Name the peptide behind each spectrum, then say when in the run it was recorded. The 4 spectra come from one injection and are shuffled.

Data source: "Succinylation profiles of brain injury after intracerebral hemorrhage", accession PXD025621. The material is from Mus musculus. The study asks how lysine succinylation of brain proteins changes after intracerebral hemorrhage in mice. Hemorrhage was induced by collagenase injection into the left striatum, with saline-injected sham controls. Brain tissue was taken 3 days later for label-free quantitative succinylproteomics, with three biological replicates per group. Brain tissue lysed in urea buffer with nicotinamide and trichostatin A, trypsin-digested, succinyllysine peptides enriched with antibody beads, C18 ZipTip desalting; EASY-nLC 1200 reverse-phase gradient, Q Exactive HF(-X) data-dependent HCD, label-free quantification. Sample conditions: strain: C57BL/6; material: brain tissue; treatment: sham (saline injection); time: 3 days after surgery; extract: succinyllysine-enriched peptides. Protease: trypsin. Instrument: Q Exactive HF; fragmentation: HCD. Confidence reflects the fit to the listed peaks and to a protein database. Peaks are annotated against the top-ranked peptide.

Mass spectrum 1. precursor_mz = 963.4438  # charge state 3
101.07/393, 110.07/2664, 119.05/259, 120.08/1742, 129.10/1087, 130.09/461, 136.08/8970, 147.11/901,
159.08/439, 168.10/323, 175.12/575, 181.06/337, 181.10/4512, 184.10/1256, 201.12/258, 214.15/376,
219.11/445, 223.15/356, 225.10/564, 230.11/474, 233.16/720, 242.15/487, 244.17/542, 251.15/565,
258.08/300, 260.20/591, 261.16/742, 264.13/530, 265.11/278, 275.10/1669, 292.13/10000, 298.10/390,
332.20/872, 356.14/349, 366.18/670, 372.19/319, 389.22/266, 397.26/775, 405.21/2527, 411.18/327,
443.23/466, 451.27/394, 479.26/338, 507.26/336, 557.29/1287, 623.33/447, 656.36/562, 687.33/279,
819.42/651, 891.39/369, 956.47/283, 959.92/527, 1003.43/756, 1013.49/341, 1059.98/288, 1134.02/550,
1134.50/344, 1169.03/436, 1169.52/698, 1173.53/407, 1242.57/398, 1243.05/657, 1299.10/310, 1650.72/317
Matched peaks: 147.11 [y1] | 260.20 [y2] | 397.26 [y3] | 557.29 [y4] | 656.36 [y5] | 819.42 [y6] | 956.47 [y7] | 1013.49 [y8] | 507.26 [y8++] | 1173.53 [y9] | 1650.72 [y14] | 891.39 [y15++] | 959.92 [y16++] | 1003.43 [y17++] | 1059.98 [y18++] | 1169.03 [y20++] | 1242.57 [y21++] | 1299.10 [y22++] | 292.13 [b2] | 405.21 [b3] | 623.33 [b5] | 129.10 [y1-H2O] | 130.09 [y1-NH3] | 275.10 [b2-NH3] | 264.13 [a2] | 159.08 [int GT] | 201.12 [int IS] | 214.15 [int QL-CO] | 219.11 [int FA] | 223.15 [int HI-CO] | 225.10 [int SH] | 233.16 [int LF-CO] | 242.15 [int QL] | 251.15 [int HI] | 261.16 [int LF] | 298.10 [int C(+57.02)H] | 332.20 [int LFA] | 356.14 [int SHM] | 366.18 [int FAF] | 389.22 [int QLF] | 411.18 [int C(+57.02)HI] | 479.26 [int LFAF] | 101.07 [Imm-Q] | 110.07 [Imm-H] | 120.08 [Imm-F] | 136.08 [Imm-Y] | 1169.52 [y20++ M+1]
Suggested sequence: YQLFAFISHMGTSTMC(+57.02)GHYVC(+57.02)HIK (near certain)
RT (min): 36.0

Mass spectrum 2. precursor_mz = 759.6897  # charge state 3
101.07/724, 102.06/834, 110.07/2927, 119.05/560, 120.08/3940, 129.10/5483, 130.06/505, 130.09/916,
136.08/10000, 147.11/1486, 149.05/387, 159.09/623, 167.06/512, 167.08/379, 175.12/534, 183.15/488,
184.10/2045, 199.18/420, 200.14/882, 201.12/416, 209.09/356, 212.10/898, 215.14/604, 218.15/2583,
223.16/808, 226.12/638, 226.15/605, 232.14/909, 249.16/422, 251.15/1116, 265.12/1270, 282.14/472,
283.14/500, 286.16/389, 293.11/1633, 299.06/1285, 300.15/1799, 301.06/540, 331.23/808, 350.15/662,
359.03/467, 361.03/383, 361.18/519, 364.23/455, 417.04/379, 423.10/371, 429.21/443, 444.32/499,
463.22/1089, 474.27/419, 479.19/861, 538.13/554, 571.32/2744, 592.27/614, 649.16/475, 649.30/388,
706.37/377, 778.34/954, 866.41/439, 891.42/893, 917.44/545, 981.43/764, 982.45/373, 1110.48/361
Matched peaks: 147.11 [y1] | 218.15 [y2] | 331.23 [y3] | 444.32 [y4] | 866.41 [y7] | 981.43 [y8] | 1110.48 [y9] | 300.15 [b2] | 463.22 [b3] | 649.30 [b4] | 778.34 [b5] | 891.42 [b6] | 129.10 [y1-H2O] | 130.09 [y1-NH3] | 200.14 [y2-H2O] | 201.12 [y2-NH3] | 917.44 [y8-CH4SO] | 282.14 [b2-H2O] | 423.10 [int DC(+57.02)M(+15.99)] | 429.21 [int WEL] | 479.19 [int YWE] | 538.13 [int DC(+57.02)M(+15.99)D] | 592.27 [int YWEL] | 102.06 [Imm-E] | 136.08 [Imm-Y] | 159.09 [Imm-W]
Suggested sequence: AK(+100.02)YWELIYEDC(+57.02)M(+15.99)DLIAK (near certain)
RT (min): 42.2

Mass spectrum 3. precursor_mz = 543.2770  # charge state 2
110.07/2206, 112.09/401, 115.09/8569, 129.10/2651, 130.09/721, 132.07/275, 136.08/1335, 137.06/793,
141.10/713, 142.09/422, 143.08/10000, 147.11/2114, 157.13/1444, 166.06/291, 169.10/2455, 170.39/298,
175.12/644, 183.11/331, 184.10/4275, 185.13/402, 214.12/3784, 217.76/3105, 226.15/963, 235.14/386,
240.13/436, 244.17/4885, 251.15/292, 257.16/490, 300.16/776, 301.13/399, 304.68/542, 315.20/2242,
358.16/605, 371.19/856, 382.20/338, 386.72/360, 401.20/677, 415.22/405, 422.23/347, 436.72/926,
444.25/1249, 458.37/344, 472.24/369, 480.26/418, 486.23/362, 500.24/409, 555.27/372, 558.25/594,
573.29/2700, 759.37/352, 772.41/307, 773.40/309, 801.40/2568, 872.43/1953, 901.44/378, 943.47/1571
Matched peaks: 147.11 [y1] | 244.17 [y2] | 315.20 [y3] | 444.25 [y4] | 573.29 [y5] | 801.40 [y6] | 401.20 [y6++] | 872.43 [y7] | 436.72 [y7++] | 943.47 [y8] | 472.24 [y8++] | 143.08 [b2] | 214.12 [b3] | 129.10 [y1-H2O] | 130.09 [y1-NH3] | 226.15 [y2-H2O] | 555.27 [y5-H2O] | 115.09 [a2] | 141.10 [int AP-CO] | 169.10 [int AP] | 300.16 [int AK(+100.02)] | 358.16 [int K(+100.02)E] | 371.19 [int AAK(+100.02)] | 500.24 [int AAK(+100.02)E]
Suggested sequence: AAAAK(+100.02)EEAPK (near certain)
RT (min): 5.0

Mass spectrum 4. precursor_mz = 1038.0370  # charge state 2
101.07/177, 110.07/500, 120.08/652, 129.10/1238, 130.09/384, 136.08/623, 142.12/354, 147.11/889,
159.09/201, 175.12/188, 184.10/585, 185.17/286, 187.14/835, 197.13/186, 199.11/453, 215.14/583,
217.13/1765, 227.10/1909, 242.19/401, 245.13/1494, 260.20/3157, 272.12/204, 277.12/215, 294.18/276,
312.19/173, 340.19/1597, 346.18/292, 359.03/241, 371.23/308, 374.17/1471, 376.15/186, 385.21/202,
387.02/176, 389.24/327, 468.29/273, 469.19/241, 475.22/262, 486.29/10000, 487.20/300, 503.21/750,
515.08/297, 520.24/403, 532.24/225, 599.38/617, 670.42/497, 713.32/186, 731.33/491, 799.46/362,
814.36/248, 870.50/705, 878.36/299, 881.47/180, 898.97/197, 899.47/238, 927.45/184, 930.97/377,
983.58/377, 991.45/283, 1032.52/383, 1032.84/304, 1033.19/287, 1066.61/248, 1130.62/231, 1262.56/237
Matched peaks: 147.11 [y1] | 260.20 [y2] | 389.24 [y3] | 486.29 [y4] | 599.38 [y5] | 670.42 [y6] | 799.46 [y7] | 870.50 [y8] | 983.58 [y9] | 1130.62 [y10] | 930.97 [y15++] | 215.14 [b2] | 312.19 [b3] | 129.10 [y1-H2O] | 130.09 [y1-NH3] | 242.19 [y2-H2O] | 371.23 [y3-H2O] | 1066.61 [y10-CH4SO] | 898.97 [y15-CH4SO++] | 197.13 [b2-H2O] | 294.18 [b3-H2O] | 927.45 [b7-H2O] | 187.14 [a2] | 199.11 [int TP] | 217.13 [int PF-CO] | 227.10 [int PE] | 245.13 [int PF] | 272.12 [int AEA] | 277.12 [int FE] | 340.19 [int IPE] | 346.18 [int TPF] | 374.17 [int PFE] | 376.15 [int K(+100.02)M(+15.99)] | 385.21 [int IAEA] | 475.22 [int TPFE] | 503.21 [int PFEE] | 731.33 [int PFEEK(+100.02)] | 878.36 [int PFEEK(+100.02)M(+15.99)] | 120.08 [Imm-F] | 899.47 [y15-CH4SO++ M+1]
Suggested sequence: ITPFEEK(+100.02)M(+15.99)IAEAIPELK (near certain)
RT (min): 40.2